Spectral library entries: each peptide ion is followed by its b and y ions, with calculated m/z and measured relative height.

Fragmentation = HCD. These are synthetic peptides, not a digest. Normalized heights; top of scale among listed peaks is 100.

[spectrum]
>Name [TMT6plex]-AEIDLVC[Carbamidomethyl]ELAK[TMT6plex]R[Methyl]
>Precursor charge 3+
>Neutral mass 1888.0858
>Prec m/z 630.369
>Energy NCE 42
- 658.361; 100 b4
- 189.135; 58 y1
- 771.445; 41 b5
- 430.250; 31 b2
- 301.207; 27 b1
- 616.373; 19 y8^2
- 870.513; 18 b6
- 365.760; 14 y4^2
- 1019.587; 12 y6
- 543.334; 8 b3
- 510.297; 7 y6^2
- 1159.587; 7 b8
- 1118.655; 6 y7
- 559.831; 4 y7^2
- 673.887; 4 y9^2
- 1030.544; 4 b7
- 309.218; 3 y3^2
- 730.514; 3 y4
- 794.950; 3 y11^2
- 1231.739; 3 y8
- 1346.766; 3 y9
- 546.393; 2 y2

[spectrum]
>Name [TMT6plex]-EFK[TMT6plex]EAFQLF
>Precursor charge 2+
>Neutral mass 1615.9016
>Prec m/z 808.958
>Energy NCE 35
- 669.877; 100 b7^2
- 605.847; 43 b6^2
- 532.313; 32 b5^2
- 496.794; 21 b4^2
- 726.419; 21 b8^2
- 359.213; 8 b1
- 1063.619; 5 b5
- 166.086; 4 y1
- 992.582; 4 b4
- 1210.687; 4 b6
- 279.170; 3 y2
- 506.281; 3 b2
- 863.539; 2 b3
- 1258.703; 2 y8
- 1338.746; 2 b7
- 1111.635; 1 y7

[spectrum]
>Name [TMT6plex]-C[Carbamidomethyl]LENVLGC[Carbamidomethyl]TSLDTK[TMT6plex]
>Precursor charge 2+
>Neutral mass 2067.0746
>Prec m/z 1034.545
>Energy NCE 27
- 477.323; 100 y2
- 845.439; 32 b5
- 958.523; 30 b6
- 1110.566; 26 y8
- 632.328; 24 b3
- 390.201; 19 b1
- 746.370; 18 b4
- 376.276; 16 y1
- 1223.650; 16 y9
- 503.285; 14 b2
- 592.350; 14 y3
- 893.514; 9 y6
- 1591.766; 9 b12
- 792.466; 8 y5
- 1015.544; 8 b7
- 1053.545; 6 y7
- 705.434; 5 y4
- 1436.762; 5 y11
- 1175.575; 4 b8
- 1276.623; 3 b9
- 1322.719; 3 y10
- 1565.804; 2 y12
- 1363.655; 1 b10
- 1476.739; 1 b11
- 1678.888; 1 y13

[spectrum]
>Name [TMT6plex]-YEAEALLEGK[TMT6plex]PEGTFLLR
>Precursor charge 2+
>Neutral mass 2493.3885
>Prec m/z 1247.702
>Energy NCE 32
- 932.520; 100 y8
- 1346.799; 91 y10
- 906.477; 78 b6
- 1148.604; 73 b8
- 793.393; 69 b5
- 722.356; 67 b4
- 706.425; 63 y6
- 1019.561; 53 b7
- 522.276; 49 b2
- 1562.883; 41 b10
- 887.027; 39 y14^2
- 175.119; 38 y1
- 1475.842; 35 y11
- 1588.926; 34 y12
- 1160.646; 31 b17^2
- 393.234; 29 b1
- 987.067; 27 y16^2
- 593.313; 24 b3
- 673.903; 23 y10^2
- 1702.010; 20 y13
- 1104.104; 18 b16^2
- 1773.047; 13 y14
- 1051.588; 12 y17^2
- 1205.625; 12 b9
- 548.355; 10 y4
- 1289.778; 10 y9
- 851.509; 9 y13^2
- 1788.978; 9 b12
- 1047.562; 8 b15^2
- 1973.127; 8 y16
- 794.967; 7 y12^2
- 951.549; 7 y15^2
- 1902.090; 7 y15
- 288.203; 6 y2
- 401.287; 5 y3
- 835.467; 5 y7
- 894.993; 5 b12^2
- 649.403; 4 y5
- 781.945; 4 b10^2

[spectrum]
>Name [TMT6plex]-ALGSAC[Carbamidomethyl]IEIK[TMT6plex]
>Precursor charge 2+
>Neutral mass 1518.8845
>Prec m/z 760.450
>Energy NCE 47
- 301.207; 100 b1
- 376.276; 36 y1
- 558.345; 32 b4
- 414.291; 29 b2
- 471.313; 28 b3
- 629.382; 19 b5
- 789.413; 16 b6
- 489.360; 15 y2
- 618.402; 7 y3
- 902.497; 3 b7
- 1031.539; 3 b8
- 731.486; 2 y4
- 891.517; 2 y5

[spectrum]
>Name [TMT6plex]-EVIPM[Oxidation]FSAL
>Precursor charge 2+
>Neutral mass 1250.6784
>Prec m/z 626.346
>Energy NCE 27
- 571.365; 100 b3
- 815.453; 42 b5
- 681.328; 12 y6
- 962.522; 9 b6
- 203.139; 8 y2
- 1049.554; 5 b7
- 290.171; 4 y3
- 437.239; 4 y4
- 458.281; 4 b2
- 132.102; 3 y1
- 1120.591; 3 b8

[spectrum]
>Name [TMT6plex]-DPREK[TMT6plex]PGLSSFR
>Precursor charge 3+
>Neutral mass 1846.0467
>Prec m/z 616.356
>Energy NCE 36
- 751.936; 100 y11^2
- 345.197; 70 b1
- 175.119; 8 y1
- 763.410; 4 y7
- 836.975; 3 b11^2
- 560.837; 2 y8^2
- 591.356; 2 b6^2
- 625.359; 2 y9^2
- 542.829; 1 b5^2
- 666.357; 1 y6